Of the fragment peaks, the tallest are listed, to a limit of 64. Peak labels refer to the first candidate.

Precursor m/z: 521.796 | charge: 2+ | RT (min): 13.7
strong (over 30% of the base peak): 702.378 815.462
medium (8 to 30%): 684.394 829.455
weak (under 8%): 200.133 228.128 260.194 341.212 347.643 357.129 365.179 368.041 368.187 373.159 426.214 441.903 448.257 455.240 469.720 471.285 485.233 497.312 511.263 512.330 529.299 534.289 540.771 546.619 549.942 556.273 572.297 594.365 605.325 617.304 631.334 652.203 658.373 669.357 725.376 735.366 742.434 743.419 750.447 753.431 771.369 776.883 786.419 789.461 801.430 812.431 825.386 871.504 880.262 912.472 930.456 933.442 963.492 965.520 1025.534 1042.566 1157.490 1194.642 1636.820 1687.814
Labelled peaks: no ion series assigned
Top candidate: no peptide assigned

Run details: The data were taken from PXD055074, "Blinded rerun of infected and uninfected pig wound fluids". The biological material was derived from Sus scrofa domesticus. Sample conditions: material: wound fluid from dressing; time: 24 hours post infection (day 1); extract: endogenous peptides (30 kDa filtrate). The proteins had been digested by trypsin. Spectra were acquired on timsTOF HT.